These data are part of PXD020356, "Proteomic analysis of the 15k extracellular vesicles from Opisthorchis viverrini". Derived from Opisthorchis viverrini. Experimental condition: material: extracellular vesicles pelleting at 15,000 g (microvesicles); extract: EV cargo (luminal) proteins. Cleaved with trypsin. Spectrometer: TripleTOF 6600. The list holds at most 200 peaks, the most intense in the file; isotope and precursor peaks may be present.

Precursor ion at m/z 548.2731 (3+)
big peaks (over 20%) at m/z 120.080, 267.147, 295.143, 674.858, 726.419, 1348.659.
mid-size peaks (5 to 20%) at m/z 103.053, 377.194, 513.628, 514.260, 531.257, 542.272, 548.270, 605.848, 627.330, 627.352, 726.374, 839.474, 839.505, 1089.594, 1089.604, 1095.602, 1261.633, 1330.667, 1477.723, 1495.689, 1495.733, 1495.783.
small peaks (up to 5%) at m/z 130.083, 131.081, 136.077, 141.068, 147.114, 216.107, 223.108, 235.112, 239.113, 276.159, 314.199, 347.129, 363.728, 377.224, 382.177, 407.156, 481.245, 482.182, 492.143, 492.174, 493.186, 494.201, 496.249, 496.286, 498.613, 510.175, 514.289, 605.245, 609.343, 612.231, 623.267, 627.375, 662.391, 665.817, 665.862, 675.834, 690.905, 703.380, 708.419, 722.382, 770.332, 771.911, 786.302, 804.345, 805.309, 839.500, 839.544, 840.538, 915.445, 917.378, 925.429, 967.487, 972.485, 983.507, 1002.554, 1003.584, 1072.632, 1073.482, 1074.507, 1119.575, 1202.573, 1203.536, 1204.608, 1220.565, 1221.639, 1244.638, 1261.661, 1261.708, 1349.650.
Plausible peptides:
* FFSGDSYIVLHTEK - very high, 99%
Modifications: none
Formula: C77H111N17O23
Precursor error: -3.9 ppm
Explained intensity: 60%
Neutral mass: 1641.797 Da
Stretches of unproven order: H11-T12
Fragment assignments:
mz,ion
147.114,y1
276.159,y2
514.260,y4
627.352,y5
726.419,y6
839.500,y7
1002.554,y8
1089.594,y9
1204.608,y10
1261.633,y11
1348.659,y12
1495.733,y13
295.143,b2
382.177,b3
496.249,y4-H2O
609.343,y5-H2O
1244.638,y11-NH3
1330.667,y12-H2O
1477.723,y13-H2O
786.302,b7-H2O
267.147,a2
542.272,prec-H2O+++
239.113,int. HT
407.156,int. FSGD
120.080,immonium F
136.077,immonium Y